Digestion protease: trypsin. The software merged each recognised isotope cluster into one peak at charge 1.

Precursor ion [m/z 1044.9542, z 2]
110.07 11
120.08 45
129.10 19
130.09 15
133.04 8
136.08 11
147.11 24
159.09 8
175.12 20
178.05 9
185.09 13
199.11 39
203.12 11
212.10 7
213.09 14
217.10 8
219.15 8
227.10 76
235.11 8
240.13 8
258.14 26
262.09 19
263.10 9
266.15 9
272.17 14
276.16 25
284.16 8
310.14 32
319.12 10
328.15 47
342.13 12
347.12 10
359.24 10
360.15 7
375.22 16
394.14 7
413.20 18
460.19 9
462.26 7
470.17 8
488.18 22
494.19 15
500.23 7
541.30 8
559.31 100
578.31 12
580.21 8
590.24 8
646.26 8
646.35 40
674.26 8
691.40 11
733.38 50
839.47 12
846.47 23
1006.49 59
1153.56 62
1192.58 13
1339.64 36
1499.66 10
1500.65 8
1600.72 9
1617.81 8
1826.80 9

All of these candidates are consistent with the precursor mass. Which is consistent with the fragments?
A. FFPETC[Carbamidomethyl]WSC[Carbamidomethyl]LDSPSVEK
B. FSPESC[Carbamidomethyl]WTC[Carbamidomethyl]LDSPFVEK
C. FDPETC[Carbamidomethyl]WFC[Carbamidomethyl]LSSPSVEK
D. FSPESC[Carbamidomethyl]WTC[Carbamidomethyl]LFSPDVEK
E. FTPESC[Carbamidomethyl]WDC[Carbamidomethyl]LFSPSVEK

C - FDPETC[Carbamidomethyl]WFC[Carbamidomethyl]LSSPSVEK. How many b and y ions does each candidate match? 6 for A, 4 for B, 17 for C, 4 for D and 6 for E.

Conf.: 99%
Fragment matches: y5 559.31, internal PE 227.10, y10 1153.56, y9 1006.49, y7 733.38, internal PET 328.15, imm. F 120.08, y6 646.35, internal PE-CO 199.11, y11 1339.64, internal PET-H2O 310.14, y2-H2O 258.14, y2 276.16, y1 147.11, y8 846.47, internal PETC[Carbamidomethyl] 488.18, y1-H2O 129.10, internal TC[Carbamidomethyl] 262.09, internal PSVE 413.20, y3 375.22, internal C[Carbamidomethyl]WF 494.19, y1-NH3 130.09, internal DP 213.09, internal SP 185.09, internal DPE 342.13, internal C[Carbamidomethyl]W 347.12, y12 1499.66, internal C[Carbamidomethyl]W-CO 319.12, y15 1826.80, b2 263.10, internal PSV-H2O 266.15, y13 1600.72, a2 235.11, imm. W 159.09, y5-H2O 541.30, internal PSV 284.16, imm. C(cam) 133.04, b5 590.24, internal PETC[Carbamidomethyl]W 674.26, y4 462.26, b3 360.15